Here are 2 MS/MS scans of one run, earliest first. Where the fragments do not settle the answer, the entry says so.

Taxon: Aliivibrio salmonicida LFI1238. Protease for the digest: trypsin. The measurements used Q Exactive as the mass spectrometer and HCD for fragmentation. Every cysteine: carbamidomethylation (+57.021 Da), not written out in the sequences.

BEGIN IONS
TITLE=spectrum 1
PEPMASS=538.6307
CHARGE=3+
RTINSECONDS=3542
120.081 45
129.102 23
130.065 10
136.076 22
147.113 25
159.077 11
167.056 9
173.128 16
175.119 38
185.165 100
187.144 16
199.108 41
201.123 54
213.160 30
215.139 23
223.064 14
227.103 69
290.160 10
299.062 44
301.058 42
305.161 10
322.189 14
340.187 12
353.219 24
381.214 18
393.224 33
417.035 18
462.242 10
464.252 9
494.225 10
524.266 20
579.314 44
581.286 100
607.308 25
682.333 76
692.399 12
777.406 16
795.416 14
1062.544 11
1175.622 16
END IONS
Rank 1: VIPELN[Ammonia-loss]GLLTGMAFR
Match confidence: favoured
Marked peaks: 120.081 is immonium F; 159.077 is int. TG; 175.119 is y1; 185.165 is a2; 187.144 is int. LT-CO; 199.108 is int. PE-CO; 213.160 is b2; 215.139 is int. LT; 227.103 is int. PE; 305.161 is y2-NH3; 322.189 is y2; 340.187 is int. IPE; 381.214 is int. LN[Ammonia-loss]GL; 393.224 is y3; 494.225 is int. PELN[Ammonia-loss]G; 524.266 is y4; 579.314 is y11-H2O^2; 581.286 is y5; 607.308 is int. PELN[Ammonia-loss]GL; 682.333 is y6; 777.406 is y7-H2O; 795.416 is y7; 1062.544 is y10; 1175.622 is y11

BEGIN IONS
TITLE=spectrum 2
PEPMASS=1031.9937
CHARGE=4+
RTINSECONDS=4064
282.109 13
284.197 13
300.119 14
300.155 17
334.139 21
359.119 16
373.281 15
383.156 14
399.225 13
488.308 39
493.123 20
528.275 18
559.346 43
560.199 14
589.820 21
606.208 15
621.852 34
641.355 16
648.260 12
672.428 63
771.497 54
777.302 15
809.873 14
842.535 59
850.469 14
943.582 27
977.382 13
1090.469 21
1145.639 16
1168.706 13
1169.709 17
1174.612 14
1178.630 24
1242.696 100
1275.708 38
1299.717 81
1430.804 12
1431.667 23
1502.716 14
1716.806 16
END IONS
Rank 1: AFDENAEAEIKNVADVQDDDM[Oxidation]IFDLGPDSTAVLADIIK selected as M+1
Match confidence: favoured
Alternatives: AFDENAEAEIKNVADVQ[Deamidated]DDDM[Oxidation]IFDLGPDSTAVLADIIK, outside chance
Protein: Phosphoglycerate kinase (pgk, B6EMW2)
Marked peaks (top candidate): 282.109 is int. PDS-H2O; 284.197 is int. AVL; 300.119 is int. PDS; 300.155 is int. LAD; 334.139 is b3; 359.119 is int. DEN; 373.281 is y3; 399.225 is int. VLAD; 488.308 is y4; 493.123 is int. DDDM[Oxidation]; 559.346 is y5; 560.199 is b5-NH3; 621.852 is y12^2; 641.355 is y13-H2O^2; 648.260 is b6; 672.428 is y6; 771.497 is y7; 777.302 is b7; 842.535 is y8; 943.582 is y9; 977.382 is b9; 1090.469 is b10; 1145.639 is y11; 1242.696 is y12; 1299.717 is y13; 1431.667 is b13; 1502.716 is b14; 1716.806 is b16